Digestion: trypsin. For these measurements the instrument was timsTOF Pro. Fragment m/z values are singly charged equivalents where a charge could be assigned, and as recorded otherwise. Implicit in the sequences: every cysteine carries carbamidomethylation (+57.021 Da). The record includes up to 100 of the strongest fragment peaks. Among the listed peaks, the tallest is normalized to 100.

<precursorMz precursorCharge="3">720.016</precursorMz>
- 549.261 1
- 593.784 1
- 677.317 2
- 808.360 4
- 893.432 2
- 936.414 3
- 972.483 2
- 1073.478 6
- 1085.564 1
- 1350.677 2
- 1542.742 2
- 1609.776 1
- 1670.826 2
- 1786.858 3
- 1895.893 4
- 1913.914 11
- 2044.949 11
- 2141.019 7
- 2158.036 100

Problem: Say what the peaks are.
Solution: 2158.036 p+, 1913.914 y16+, 2044.949 y17+, 1073.478 y9+, 808.360 y7+, 1895.893 y16-H2O+, 936.414 y8+, 1350.677 b11+, 677.317 y6+, 1670.826 y14+, 972.483 b8+, 893.432 y15++, 1542.742 y13+, 1085.564 b9+, 593.784 y10++, 549.261 y5+, 1609.776 b13+

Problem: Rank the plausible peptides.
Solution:
#1 IMQDKDQLIHQMQEGTSR (99%)